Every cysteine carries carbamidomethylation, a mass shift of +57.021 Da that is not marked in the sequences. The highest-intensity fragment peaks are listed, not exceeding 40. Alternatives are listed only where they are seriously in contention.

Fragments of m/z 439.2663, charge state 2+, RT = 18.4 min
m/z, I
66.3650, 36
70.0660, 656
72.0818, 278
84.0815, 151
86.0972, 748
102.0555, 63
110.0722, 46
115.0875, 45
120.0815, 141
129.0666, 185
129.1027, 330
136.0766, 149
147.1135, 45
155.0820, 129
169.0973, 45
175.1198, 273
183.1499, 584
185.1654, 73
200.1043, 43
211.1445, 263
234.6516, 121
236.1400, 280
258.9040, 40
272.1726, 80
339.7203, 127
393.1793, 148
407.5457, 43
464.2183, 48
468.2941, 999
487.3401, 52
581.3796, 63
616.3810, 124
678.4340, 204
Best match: AGAPLPVPR
ID confidence: 0.99
Modifications: none
Molecular formula: C40H68N12O10
Calculated monoisotopic mass: 876.5181 Da
Precursor mass error: -0.1 ppm
Explained intensity: 71%
Bonds covered: 6 of 8
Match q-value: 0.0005
Source protein: Transcription factor GATA-6 (GATA6, Q92908)
Neutral mass: 876.518 Da
Order not shown by the fragments: A1-G2, P6-V7
Explained peaks:
| m/z | ion |
|---|---|
| 70.07 | P immonium |
| 72.08 | V immonium |
| 86.10 | L/I immonium |
| 129.07 | b2 |
| 169.10 | int(AP) |
| 175.12 | y1 |
| 183.15 | int(PL-CO) |
| 200.10 | b3 |
| 211.14 | int(PL) |
| 234.65 | y4++ |
| 272.17 | y2 |
| 339.72 | y6++ |
| 468.29 | y4 |
| 581.38 | y5 |
| 678.43 | y6 |

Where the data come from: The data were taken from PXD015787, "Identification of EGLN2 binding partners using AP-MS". Species sampled: Homo sapiens. Recorded for this sample: material: cell lysate GST pull-down; extract: GST affinity purification, tryptic peptides. The protease here was trypsin. Instrument: Q Exactive; fragmentation: HCD.